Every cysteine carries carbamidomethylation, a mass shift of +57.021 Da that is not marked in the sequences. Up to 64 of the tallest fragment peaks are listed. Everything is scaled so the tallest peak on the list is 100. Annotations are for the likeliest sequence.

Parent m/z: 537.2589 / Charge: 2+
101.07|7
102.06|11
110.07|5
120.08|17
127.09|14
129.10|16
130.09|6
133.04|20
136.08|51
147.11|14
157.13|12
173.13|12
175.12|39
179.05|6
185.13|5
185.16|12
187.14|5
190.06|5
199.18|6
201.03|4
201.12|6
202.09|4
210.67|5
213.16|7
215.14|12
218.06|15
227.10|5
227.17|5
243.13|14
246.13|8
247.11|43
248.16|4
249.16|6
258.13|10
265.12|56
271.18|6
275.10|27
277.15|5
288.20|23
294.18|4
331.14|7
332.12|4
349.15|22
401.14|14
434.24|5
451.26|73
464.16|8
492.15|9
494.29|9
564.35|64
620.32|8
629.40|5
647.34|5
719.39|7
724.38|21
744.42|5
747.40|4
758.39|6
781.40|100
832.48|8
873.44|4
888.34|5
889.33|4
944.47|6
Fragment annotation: [(175.12, "y1"), (288.20, "y2"), (451.26, "y3"), (564.35, "y4"), (724.38, "y5"), (781.40, "y6"), (944.47, "y7"), (271.18, "y2-NH3"), (434.24, "y3-NH3"), (275.10, "b2-H2O"), (332.12, "b3-H2O"), (492.15, "b4-H2O"), (102.06, "a1"), (265.12, "a2"), (190.06, "int. GC-CO"), (218.06, "int. GC"), (249.16, "int. IY-CO"), (277.15, "int. IY"), (331.14, "int. GCI"), (133.04, "immonium C(cam)"), (136.08, "immonium Y")]
Leading candidate: EYGCIYLR (99%)
PTMs: only the fixed ones
Precursor error: +1.9 ppm
Matched intensity: 59%
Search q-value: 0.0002
From protein: Staphylococcal nuclease domain-containing protein 1 (LOC116289914, A0A6P8HJE2)

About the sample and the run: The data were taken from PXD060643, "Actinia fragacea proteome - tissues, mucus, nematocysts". Sample: Actinia fragacea. Recorded for this sample: material: nematocysts; extract: SDT buffer protein extract, trypsin digest. Protease: trypsin. The instrument used was Q Exactive HF.